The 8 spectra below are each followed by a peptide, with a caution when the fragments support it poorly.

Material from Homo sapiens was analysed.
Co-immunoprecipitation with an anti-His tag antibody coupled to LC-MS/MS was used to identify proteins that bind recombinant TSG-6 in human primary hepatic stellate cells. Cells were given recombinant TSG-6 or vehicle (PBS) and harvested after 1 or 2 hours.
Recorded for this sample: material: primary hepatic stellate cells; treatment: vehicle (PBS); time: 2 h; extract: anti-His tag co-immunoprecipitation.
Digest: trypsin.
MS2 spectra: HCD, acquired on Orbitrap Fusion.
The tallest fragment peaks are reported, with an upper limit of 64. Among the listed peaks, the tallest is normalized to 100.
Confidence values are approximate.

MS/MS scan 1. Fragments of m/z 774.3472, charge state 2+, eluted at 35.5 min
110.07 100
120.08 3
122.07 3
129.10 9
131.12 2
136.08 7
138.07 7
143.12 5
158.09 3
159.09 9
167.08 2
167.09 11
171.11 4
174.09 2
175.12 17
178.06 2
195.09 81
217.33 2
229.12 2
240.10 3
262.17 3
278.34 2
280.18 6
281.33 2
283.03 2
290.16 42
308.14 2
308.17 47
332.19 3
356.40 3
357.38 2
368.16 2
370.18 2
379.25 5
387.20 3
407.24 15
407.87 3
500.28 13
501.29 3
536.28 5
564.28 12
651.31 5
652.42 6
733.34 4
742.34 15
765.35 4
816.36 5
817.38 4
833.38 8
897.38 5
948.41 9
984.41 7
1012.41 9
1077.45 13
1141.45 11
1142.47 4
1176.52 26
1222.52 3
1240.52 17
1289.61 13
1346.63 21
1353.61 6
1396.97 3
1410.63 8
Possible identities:
  HGIVEDW(+31.99)DLM(+15.99)ER (prob. 0.90)
Modifications: dioxidation on W7 and oxidation on M10 | Mass error: +4.9 ppm | Explained intensity: 84% | Bonds covered: 8 of 11 | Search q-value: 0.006 | Order not shown by the fragments: W7-D8, L9-E11
Peaks accounted for: 110.07 [imm H] | 143.12 [GI-CO internal] | 158.09 [y1-NH3] | 159.09 [imm W] | 167.09 [a2] | 171.11 [GI internal] | 175.12 [y1] | 195.09 [b2] | 229.12 [VE internal] | 280.18 [a3] | 290.16 [b3-H2O] | 308.17 [b3] | 379.25 [a4] | 407.24 [b4] | 500.28 [y4-CH4SO] | 536.28 [b5] | 564.28 [y4] | 651.31 [b6] | 742.34 [precursor-CH4SO(2+)] | 765.35 [precursor-H2O(2+)] | 833.38 [y6-CH4SO] | 897.38 [y6] | 948.41 [y7-CH4SO] | 984.41 [b8] | 1012.41 [y7] | 1077.45 [y8-CH4SO] | 1141.45 [y8] | 1176.52 [y9-CH4SO] | 1222.52 [y9-H2O] | 1240.52 [y9] | 1289.61 [y10-CH4SO] | 1346.63 [y11-CH4SO] | 1353.61 [y10] | 1410.63 [y11]

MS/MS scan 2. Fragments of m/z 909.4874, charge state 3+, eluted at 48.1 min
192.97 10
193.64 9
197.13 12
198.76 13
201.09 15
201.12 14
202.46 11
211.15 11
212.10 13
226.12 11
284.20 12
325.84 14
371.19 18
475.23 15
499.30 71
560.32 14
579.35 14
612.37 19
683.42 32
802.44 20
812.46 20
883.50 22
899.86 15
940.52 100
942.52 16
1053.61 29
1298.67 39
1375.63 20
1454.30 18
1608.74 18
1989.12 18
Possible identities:
  AIVFEIM(+15.99)EAGEPTGPILGAEALPGGLR as its M+2 isotope (prob. 0.75)
  AIVFEIMEAGEP(+15.99)TGPILGAEALPGGLR as its M+2 isotope (prob. 0.10)
  AIVFEIMEAGEPTGP(+15.99)ILGAEALPGGLR as its M+2 isotope (prob. 0.10)
The fragments leave the site open.
Peaks accounted for (first sequence): 201.09 [EA internal] | 212.10 [PGG internal] | 284.20 [b3] | 371.19 [LGAE internal] | 499.30 [y5] | 560.32 [b5] | 579.35 [PTGPIL internal] | 612.37 [y6] | 683.42 [y7] | 812.46 [y8] | 883.50 [y9] | 940.52 [y10] | 1053.61 [y11]

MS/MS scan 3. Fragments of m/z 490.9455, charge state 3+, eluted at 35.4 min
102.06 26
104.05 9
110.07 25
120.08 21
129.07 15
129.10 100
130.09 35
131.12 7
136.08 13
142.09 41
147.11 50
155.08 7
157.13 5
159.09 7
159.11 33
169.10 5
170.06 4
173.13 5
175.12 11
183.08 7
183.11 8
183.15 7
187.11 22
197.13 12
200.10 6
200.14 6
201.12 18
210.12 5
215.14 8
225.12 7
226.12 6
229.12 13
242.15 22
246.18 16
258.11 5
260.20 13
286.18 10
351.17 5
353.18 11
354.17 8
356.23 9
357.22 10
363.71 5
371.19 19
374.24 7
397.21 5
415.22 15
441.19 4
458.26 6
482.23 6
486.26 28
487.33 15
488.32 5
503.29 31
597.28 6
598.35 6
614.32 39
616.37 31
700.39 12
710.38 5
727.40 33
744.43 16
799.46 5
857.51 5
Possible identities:
  K(+58.01)VEAQLQELQVK (prob. 0.75)
  something else (prob. 0.25)
Peaks accounted for: 102.06 [imm E] | 129.10 [y1-H2O] | 130.09 [y1-NH3] | 147.11 [y1] | 159.11 [a1] | 246.18 [y2] | 286.18 [b2] | 353.18 [LQE-H2O internal] | 356.23 [y3-H2O] | 357.22 [y3-NH3] | 363.71 [y6-H2O(2+)] | 371.19 [LQE internal] | 374.24 [y3] | 397.21 [b3-H2O] | 415.22 [b3] | 486.26 [b4] | 487.33 [y4] | 598.35 [y5-H2O] | 614.32 [b5] | 616.37 [y5] | 710.38 [b6-NH3] | 727.40 [b6] | 744.43 [y6] | 857.51 [y7]

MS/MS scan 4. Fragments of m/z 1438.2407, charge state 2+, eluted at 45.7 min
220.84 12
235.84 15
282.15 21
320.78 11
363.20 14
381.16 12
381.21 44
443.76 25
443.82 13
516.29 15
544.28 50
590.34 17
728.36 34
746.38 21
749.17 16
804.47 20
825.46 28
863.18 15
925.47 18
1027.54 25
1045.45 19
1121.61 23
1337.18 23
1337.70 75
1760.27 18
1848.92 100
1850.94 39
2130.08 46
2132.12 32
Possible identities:
  TTPPSVYPLAPGSAAQTN(+0.98)SMVTLGC(+71.04)LVK (prob. 0.85)
  something else (prob. 0.15)
Modifications: deamidation on N18 and propionamide on C25 | Mass error: +5.6 ppm | Explained intensity: 64% | Bonds covered: 7 of 27 | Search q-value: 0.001 | Order not shown by the fragments: P3-Y7, P8-A10, P11-Q16, T17-N18, S19-V21, T22-L23, G24-K28
Peaks accounted for: 282.15 [b3-H2O] | 381.21 [PPSV internal] | 516.29 [y4-NH3] | 544.28 [PPSVY internal] | 590.34 [y5] | 728.36 [b7-H2O] | 746.38 [b7] | 804.47 [y7] | 1027.54 [b10] | 1121.61 [y10] | 1337.18 [y26(2+)] | 1337.70 [y12] | 1848.92 [y18] | 2130.08 [y21]

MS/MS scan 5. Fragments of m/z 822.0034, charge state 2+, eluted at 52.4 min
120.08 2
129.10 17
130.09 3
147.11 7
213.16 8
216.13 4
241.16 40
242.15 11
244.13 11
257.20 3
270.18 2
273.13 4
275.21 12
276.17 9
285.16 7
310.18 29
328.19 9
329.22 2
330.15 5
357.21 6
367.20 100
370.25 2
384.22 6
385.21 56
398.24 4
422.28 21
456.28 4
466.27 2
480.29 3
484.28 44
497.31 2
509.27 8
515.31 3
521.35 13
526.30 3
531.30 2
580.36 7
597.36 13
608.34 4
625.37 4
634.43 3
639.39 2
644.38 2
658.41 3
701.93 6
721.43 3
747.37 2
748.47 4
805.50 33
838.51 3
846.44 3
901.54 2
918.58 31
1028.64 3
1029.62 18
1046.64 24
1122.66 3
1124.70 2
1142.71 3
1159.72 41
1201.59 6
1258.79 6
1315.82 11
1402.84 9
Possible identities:
  (+27.99)-VISGVLQLGNIVFKK (prob. 0.90)
Modifications: formylation on the N-terminus | Mass error: +6.4 ppm | Explained intensity: 90% | Bonds covered: 13 of 14 | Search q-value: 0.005 | Order not shown by the fragments: V1-I2
Peaks accounted for: 120.08 [imm F] | 129.10 [y1-H2O] | 130.09 [y1-NH3] | 147.11 [y1] | 213.16 [a2] | 241.16 [b2] | 242.15 [LQ internal] | 244.13 [SGV internal] | 257.20 [y2-H2O] | 270.18 [GVL internal] | 275.21 [y2] | 276.17 [FK internal] | 285.16 [LGN internal] | 310.18 [b3-H2O] | 328.19 [b3] | 357.21 [a4] | 367.20 [b4-H2O] | 384.22 [GNIV internal] | 385.21 [b4] | 398.24 [GVLQ internal] | 422.28 [y3] | 456.28 [a5] | 466.27 [b5-H2O] | 484.28 [b5] | 515.31 [y9-NH3(2+)] | 521.35 [y4] | 580.36 [y10(2+)] | 597.36 [b6] | 634.43 [y5] | 658.41 [y12(2+)] | 701.93 [y13(2+)] | 748.47 [y6] | 805.50 [y7] | 838.51 [b8] | 918.58 [y8] | 1029.62 [y9-NH3] | 1046.64 [y9] | 1122.66 [b11] | 1159.72 [y10] | 1258.79 [y11] | 1315.82 [y12] | 1402.84 [y13]

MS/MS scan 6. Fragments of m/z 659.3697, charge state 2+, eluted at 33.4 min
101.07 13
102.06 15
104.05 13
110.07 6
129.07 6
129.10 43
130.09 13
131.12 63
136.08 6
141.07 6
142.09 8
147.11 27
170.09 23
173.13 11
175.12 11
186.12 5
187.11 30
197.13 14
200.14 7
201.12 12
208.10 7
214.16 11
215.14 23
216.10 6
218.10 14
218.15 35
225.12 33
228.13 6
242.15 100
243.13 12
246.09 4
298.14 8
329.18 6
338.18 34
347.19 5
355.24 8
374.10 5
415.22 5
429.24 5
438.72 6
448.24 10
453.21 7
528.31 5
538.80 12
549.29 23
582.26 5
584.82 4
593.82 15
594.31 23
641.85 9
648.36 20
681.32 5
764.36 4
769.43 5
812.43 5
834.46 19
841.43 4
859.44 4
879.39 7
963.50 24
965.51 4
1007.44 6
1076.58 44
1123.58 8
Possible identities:
  LQLEK(+58.01)VTTEAK (prob. 0.75)
  something else (prob. 0.25)
Peaks accounted for: 101.07 [imm Q] | 102.06 [imm E] | 129.10 [y1-H2O] | 130.09 [y1-NH3] | 147.11 [y1] | 200.14 [y2-H2O] | 201.12 [y2-NH3] | 214.16 [a2] | 215.14 [LE-CO internal] | 218.15 [y2] | 225.12 [b2-NH3] | 242.15 [b2] | 243.13 [LE internal] | 329.18 [y3-H2O] | 347.19 [y3] | 355.24 [b3] | 415.22 [EK(+58.01)V internal] | 429.24 [LEK(+58.01) internal] | 448.24 [y4] | 528.31 [LEK(+58.01)V internal] | 538.80 [y9(2+)] | 549.29 [y5] | 593.82 [y10-H2O(2+)] | 594.31 [y10-NH3(2+)] | 648.36 [y6] | 834.46 [y7] | 963.50 [y8] | 1076.58 [y9]

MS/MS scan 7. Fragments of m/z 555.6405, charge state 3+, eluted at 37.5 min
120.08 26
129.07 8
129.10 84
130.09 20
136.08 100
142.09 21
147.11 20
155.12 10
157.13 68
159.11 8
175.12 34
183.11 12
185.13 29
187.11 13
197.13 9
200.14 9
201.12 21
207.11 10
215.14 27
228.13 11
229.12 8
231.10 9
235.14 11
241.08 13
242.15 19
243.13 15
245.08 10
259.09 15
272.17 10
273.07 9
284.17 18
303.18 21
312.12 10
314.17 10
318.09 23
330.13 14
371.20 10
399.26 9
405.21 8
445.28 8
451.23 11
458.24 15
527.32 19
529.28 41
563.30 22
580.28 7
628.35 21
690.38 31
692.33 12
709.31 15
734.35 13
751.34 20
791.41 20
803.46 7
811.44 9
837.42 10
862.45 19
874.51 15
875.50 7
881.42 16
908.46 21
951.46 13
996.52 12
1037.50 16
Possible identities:
  K(+58.01)VIQYLAYVASSHK (prob. 0.75)
  something else (prob. 0.25)
Peaks accounted for: 129.10 [y1-H2O] | 130.09 [y1-NH3] | 136.08 [imm Y] | 147.11 [y1] | 159.11 [a1] | 284.17 [y2] | 371.20 [y3] | 399.26 [b3] | 405.21 [IQY internal] | 458.24 [y4] | 527.32 [b4] | 529.28 [y5] | 628.35 [y6] | 690.38 [b5] | 791.41 [y7] | 803.46 [b6] | 862.45 [y8] | 874.51 [b7]

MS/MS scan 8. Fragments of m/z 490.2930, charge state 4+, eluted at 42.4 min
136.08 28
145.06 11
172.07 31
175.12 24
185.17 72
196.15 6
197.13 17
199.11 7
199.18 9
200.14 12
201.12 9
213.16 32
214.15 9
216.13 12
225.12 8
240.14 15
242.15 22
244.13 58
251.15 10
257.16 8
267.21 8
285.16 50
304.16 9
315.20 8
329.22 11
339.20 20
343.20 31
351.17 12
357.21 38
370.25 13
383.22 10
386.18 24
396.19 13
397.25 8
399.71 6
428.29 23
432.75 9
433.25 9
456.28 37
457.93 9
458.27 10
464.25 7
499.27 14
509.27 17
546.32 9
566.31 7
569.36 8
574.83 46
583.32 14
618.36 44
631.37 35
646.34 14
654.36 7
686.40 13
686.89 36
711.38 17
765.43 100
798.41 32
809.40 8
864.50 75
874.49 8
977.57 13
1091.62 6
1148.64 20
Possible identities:
  VISGVLQLGNIVFK(+58.01)KER (prob. 0.40)
  VISGVLQLGNIVFKK(+58.01)ER (prob. 0.35)
  something else (prob. 0.25)
The fragments leave the site open.
Peaks accounted for (first sequence): 145.06 [SG internal] | 172.07 [GN internal] | 175.12 [y1] | 185.17 [a2] | 201.12 [IS internal] | 213.16 [b2] | 214.15 [LQ-CO internal] | 242.15 [LQ internal] | 244.13 [SGV internal] | 285.16 [LGN internal] | 304.16 [y2] | 315.20 [K(+58.01)K internal] | 329.22 [a4] | 339.20 [b4-H2O] | 357.21 [b4] | 383.22 [y5(2+)] | 428.29 [a5] | 432.75 [y6(2+)] | 433.25 [y6(2+) M+1] | 456.28 [b5] | 546.32 [y8(2+)] | 566.31 [y9-NH3(2+)] | 569.36 [b6] | 574.83 [y9(2+)] | 618.36 [y4] | 631.37 [y10(2+)] | 686.40 [y11-H2O(2+)] | 686.89 [y11-NH3(2+)] | 765.43 [y5] | 864.50 [y6] | 977.57 [y7] | 1091.62 [y8] | 1148.64 [y9]